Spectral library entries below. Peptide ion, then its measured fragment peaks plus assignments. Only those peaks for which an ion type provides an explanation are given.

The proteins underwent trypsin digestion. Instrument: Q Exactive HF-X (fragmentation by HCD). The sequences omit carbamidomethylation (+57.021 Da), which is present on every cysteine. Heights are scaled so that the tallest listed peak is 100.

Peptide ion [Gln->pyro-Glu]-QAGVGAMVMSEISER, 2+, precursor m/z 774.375
<peaks>
104.055 (rel. 3) (immonium M)
175.122 (rel. 13) (y1)
260.111 (rel. 7) (int GAM)
304.165 (rel. 5) (y2)
311.175 (rel. 39) (a4)
339.171 (rel. 28) (b4)
359.177 (rel. 5) (int VGAM)
368.198 (rel. 4) (a5)
391.199 (rel. 22) (y3)
396.193 (rel. 93) (b5)
439.236 (rel. 7) (a6)
467.231 (rel. 100) (b6)
504.284 (rel. 13) (y4)
570.281 (rel. 4) (a7)
598.273 (rel. 31) (b7)
633.329 (rel. 8) (y5)
697.344 (rel. 12) (b8)
720.362 (rel. 40) (y6)
851.404 (rel. 73) (y7)
950.474 (rel. 59) (y8)
1081.517 (rel. 53) (y9)
1152.556 (rel. 13) (y10)
1209.575 (rel. 34) (y11)
</peaks>
P(correct): 0.99

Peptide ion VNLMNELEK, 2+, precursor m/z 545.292
<peaks>
129.104 (rel. 13) (y1-H2O)
130.088 (rel. 9) (y1-NH3)
147.115 (rel. 17) (y1)
186.126 (rel. 16) (a2)
197.095 (rel. 30) (b2-NH3)
200.142 (rel. 16) (int NL-CO)
214.121 (rel. 100) (b2)
228.138 (rel. 6) (int NL)
244.096 (rel. 8) (int NE)
258.147 (rel. 8) (y2-H2O)
276.160 (rel. 14) (y2)
310.181 (rel. 5) (b3-NH3)
327.207 (rel. 16) (b3)
357.181 (rel. 9) (int NEL)
375.139 (rel. 8) (int MNE)
389.245 (rel. 17) (y3)
486.229 (rel. 5) (int NELE)
488.224 (rel. 10) (int LMNE)
500.279 (rel. 5) (y4-H2O)
518.289 (rel. 8) (y4)
615.306 (rel. 5) (y5-NH3)
632.333 (rel. 56) (y5)
763.375 (rel. 72) (y6)
876.460 (rel. 76) (y7)
973.479 (rel. 16) (y8-NH3)
990.504 (rel. 39) (y8)
</peaks>
P(correct): 0.99